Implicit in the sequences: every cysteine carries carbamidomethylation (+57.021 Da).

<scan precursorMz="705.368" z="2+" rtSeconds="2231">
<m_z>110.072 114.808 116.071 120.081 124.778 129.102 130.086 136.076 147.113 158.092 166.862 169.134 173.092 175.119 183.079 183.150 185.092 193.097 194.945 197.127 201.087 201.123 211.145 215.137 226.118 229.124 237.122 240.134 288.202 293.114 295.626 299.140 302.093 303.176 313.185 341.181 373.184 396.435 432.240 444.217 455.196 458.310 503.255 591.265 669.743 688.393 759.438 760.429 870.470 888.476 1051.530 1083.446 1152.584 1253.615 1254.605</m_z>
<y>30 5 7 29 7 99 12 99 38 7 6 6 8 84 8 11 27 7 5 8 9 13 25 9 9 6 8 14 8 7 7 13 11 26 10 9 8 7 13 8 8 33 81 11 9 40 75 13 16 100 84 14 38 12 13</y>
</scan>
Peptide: GVTTYEATEGIIR (prob. 99%)
Modifications: none; Chemical formula: C61H100N16O22; Backbone bonds with an ion: 9 of 12; Protein: LOW QUALITY PROTEIN: nidogen-2 (LOC408797, A0A7M7L2C4); Location: 604-616; Organism: Apis mellifera; Neutral mass: 1408.721 Da
Annotation: y1 (175.119); y2 (288.202); y4 (458.310); y6 (688.393); y7 (759.438); y8 (888.476); y9 (1051.530); y10 (1152.584); y11 (1253.615); y1-NH3 (158.092); y8-H2O (870.470); b3-H2O (240.134); b4-H2O (341.181); a2 (129.102); internal-AT (173.092); internal-EA (201.087); internal-VT (201.123); internal-YE (293.114); immonium Y (136.076)

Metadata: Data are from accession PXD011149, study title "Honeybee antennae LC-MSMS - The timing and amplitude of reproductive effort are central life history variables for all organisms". Sampled organism(s): Apis mellifera. The sample was digested using trypsin. The instrument in this experiment was Q Exactive.